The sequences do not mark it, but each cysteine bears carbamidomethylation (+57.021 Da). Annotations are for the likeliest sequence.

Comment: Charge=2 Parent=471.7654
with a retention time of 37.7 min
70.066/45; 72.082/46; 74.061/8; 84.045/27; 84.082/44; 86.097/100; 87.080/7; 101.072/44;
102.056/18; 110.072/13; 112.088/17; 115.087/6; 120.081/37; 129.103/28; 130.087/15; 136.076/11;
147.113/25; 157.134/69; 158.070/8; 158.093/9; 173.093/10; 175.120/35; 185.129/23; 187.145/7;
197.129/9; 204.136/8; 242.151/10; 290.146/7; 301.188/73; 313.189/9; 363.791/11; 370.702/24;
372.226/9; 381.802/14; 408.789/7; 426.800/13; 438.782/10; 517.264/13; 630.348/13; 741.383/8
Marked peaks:
147.113  y1 +K
204.136  y2 +G
301.188  y3 +P
517.264  y5 +SE
630.348  y6 +L
185.129  b2 +AL
313.189  b3 +Q
129.103  y1-H2O
130.087  y1-NH3
741.383  y7-NH3
370.702  y7-H2O++
157.134  a2
242.151  int(LQ)
70.066  immonium P
84.045  immonium E-H2O
84.082  immonium K-NH3
86.097  immonium L/I
101.072  immonium Q
102.056  immonium E
Proposed sequence: ALQLSEPGK (99%)
Modifications: none
Calculated mass: 941.5182 Da
Error: -2.1 ppm
Backbone bonds with an ion: 6 of 8
Observed mass: 941.516 Da
Order taken from the database: A1-L2, S5-E6

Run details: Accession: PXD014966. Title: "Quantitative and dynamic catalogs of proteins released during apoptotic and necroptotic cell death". Sample from Homo sapiens. Sample details: time: 7 h; method: label-free. Enzymatic digestion was performed using trypsin. Fragmentation was done with HCD.